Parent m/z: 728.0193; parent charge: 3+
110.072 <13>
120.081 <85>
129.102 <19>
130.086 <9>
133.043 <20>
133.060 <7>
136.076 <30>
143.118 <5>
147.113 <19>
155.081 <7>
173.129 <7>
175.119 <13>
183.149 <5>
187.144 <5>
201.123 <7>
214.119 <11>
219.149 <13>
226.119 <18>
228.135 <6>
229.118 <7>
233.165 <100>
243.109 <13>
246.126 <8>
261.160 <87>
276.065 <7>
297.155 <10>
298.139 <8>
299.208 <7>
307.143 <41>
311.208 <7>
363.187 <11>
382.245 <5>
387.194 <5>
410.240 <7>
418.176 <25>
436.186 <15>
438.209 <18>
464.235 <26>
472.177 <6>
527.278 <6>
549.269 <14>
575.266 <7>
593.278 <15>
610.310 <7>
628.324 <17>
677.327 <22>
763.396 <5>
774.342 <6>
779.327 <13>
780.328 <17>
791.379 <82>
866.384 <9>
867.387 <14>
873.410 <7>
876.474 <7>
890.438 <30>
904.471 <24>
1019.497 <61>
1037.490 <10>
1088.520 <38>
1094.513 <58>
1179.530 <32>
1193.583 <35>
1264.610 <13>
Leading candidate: RPC[+57.0215]ITYLDC[+57.0215]IVNGAIEC[+57.0215]K
Confidence: 99%
Modifications: carbamidomethylation on C3, carbamidomethylation on C9 and carbamidomethylation on C17 | Formula: C92H152N26O29S3 | Calculated mass: 2181.0381 Da | Mass error: -0.9 ppm | Cleavages seen: 12 of 17 | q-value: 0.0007 | Neutral mass: 2181.036 Da
Peak identities:
110.072 <13> = n/a
120.081 <85> = n/a
129.102 <19> = y1-H2O+
130.086 <9> = y1-NH3+
133.043 <20> = C(cam) immonium
133.060 <7> = n/a
136.076 <30> = Y immonium
143.118 <5> = n/a
147.113 <19> = y1+
155.081 <7> = n/a
173.129 <7> = n/a
175.119 <13> = n/a
183.149 <5> = n/a
187.144 <5> = n/a
201.123 <7> = n/a
214.119 <11> = n/a
219.149 <13> = n/a
226.119 <18> = n/a
228.135 <6> = n/a
229.118 <7> = n/a
233.165 <100> = n/a
243.109 <13> = internal NGA
246.126 <8> = n/a
261.160 <87> = n/a
276.065 <7> = n/a
297.155 <10> = n/a
298.139 <8> = n/a
299.208 <7> = n/a
307.143 <41> = y2+
311.208 <7> = n/a
363.187 <11> = n/a
382.245 <5> = n/a
387.194 <5> = b6-H2O++
410.240 <7> = n/a
418.176 <25> = y3-H2O+
436.186 <15> = y3+
438.209 <18> = n/a
464.235 <26> = n/a
472.177 <6> = n/a
527.278 <6> = b4+
549.269 <14> = y4+
575.266 <7> = n/a
593.278 <15> = n/a
610.310 <7> = b5-H2O+
628.324 <17> = b5+
677.327 <22> = y6+
763.396 <5> = a6+
774.342 <6> = y7-NH3+
779.327 <13> = n/a
780.328 <17> = n/a
791.379 <82> = b6+
866.384 <9> = n/a
867.387 <14> = n/a
873.410 <7> = y8-NH3+
876.474 <7> = a7+
890.438 <30> = y8+
904.471 <24> = b7+
1019.497 <61> = b8+
1037.490 <10> = n/a
1088.520 <38> = n/a
1094.513 <58> = n/a
1179.530 <32> = b9+
1193.583 <35> = n/a
1264.610 <13> = n/a

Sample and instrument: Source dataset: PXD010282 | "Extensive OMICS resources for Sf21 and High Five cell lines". The study's record names Spodoptera frugiperda and Trichoplusia ni. Sample details: strain: Sf21; material: cells; extract: tryptic peptides, high pH reversed-phase prefractionated; method: MaxQuant Andromeda peak list, HCD FTMS. Enzyme: trypsin. The peak lists were processed by MaxQuant, which moves fragments of known charge to their 1+ m/z.